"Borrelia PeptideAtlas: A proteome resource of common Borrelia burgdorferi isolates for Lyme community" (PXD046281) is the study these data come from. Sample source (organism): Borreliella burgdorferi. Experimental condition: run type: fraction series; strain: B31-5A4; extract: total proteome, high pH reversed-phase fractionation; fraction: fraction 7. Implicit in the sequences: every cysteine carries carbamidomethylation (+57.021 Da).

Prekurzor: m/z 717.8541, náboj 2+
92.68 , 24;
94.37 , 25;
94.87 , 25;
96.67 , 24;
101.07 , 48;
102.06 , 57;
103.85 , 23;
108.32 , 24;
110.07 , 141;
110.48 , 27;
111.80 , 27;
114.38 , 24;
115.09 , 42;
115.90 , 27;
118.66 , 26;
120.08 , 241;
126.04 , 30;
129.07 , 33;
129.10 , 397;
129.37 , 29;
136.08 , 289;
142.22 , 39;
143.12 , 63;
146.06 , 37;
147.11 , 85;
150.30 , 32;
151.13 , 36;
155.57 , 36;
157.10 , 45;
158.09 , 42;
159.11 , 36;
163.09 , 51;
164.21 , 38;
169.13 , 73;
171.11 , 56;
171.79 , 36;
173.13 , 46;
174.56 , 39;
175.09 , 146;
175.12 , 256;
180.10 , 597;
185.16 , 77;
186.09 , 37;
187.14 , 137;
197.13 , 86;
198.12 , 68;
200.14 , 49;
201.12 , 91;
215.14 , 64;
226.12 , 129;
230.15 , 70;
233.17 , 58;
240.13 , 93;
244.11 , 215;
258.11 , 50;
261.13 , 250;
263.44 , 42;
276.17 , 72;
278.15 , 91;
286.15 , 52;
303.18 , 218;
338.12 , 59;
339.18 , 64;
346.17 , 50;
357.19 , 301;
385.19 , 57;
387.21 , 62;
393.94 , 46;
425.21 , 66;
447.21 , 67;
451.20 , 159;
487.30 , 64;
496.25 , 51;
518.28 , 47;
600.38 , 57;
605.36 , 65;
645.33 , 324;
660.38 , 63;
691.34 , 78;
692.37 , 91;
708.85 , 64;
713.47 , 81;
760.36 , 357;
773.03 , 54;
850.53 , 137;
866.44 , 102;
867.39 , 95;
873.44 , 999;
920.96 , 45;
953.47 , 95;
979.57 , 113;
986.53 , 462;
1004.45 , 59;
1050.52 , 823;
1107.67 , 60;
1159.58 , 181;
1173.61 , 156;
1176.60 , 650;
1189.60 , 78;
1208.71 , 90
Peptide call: no peptide assigned